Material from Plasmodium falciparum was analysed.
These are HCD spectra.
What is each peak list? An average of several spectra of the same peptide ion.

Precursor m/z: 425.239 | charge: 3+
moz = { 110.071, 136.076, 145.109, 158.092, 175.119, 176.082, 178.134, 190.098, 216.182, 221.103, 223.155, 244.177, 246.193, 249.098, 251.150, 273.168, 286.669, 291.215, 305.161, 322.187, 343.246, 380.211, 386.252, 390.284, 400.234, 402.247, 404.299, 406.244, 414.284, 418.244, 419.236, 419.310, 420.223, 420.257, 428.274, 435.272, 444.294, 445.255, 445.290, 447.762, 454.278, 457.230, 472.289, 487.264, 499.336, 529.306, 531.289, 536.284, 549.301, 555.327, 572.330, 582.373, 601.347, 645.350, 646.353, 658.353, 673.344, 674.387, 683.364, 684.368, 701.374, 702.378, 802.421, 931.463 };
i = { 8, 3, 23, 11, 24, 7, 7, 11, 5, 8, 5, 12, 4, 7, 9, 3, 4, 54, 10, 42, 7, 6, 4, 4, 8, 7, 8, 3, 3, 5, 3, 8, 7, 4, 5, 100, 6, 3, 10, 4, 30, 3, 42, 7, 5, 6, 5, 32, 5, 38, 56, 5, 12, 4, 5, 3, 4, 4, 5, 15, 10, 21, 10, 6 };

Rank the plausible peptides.
#1 [iTRAQ4plex]-VVETEHLFR - high, 99%

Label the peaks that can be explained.
y3 435.272; y4 572.330; b3 472.289; y2 322.187; b4-H2O 555.327; b3-H2O 454.278; y1 175.119; cleaved tag 145.109; b5 702.378; b5-H2O 684.368; b1 244.177; y1-NH3 158.092; y5 701.374; y6 802.421; y2-NH3 305.161; internal-HL 251.150; imm H 110.071; b6²⁺ 420.223; b2 343.246; y7 931.463; a3 444.294; y5-H2O 683.364; y3-NH3 418.244; internal-HL-CO 223.155; a1 216.182; y4²⁺ 286.669; a5 674.387; parent-H2O³⁺ 419.236; y7-H2O²⁺ 457.230

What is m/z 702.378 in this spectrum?
The signal at m/z 702.378 is annotated b5: the first 5 residues (VVETE), charge 1+.

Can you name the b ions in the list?
b1, b2, b3, b5 and b6.